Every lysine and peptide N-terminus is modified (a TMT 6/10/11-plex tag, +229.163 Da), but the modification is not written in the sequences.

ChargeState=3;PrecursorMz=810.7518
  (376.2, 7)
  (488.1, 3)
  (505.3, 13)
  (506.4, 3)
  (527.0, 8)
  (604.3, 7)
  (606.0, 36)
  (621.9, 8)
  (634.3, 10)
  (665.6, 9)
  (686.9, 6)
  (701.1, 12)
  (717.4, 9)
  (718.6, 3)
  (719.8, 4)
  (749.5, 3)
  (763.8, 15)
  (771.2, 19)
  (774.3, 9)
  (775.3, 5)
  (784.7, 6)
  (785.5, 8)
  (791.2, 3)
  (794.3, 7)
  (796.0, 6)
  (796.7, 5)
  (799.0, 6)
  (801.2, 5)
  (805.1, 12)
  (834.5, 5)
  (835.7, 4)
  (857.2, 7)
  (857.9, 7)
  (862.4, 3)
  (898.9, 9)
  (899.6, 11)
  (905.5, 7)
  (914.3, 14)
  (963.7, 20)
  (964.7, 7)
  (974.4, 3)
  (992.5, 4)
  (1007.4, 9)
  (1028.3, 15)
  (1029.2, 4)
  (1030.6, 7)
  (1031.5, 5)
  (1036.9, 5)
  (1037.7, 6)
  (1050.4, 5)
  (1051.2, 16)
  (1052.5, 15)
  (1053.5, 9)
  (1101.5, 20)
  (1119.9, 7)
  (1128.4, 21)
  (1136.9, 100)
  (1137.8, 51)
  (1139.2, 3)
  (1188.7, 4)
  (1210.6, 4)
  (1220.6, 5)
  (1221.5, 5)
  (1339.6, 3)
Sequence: unknown

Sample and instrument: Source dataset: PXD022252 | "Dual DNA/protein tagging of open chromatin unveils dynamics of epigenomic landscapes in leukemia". The sample was obtained from Homo sapiens. The sample: material: nuclear lysate; extract: streptavidin enrichment of biotin-tagged chromatin proteins. Peptides were generated by digestion with trypsin. The mass spectrometer used was LTQ Orbitrap, with CID as the fragmentation method. The fragment scans are low resolution (about ±0.5 m/z).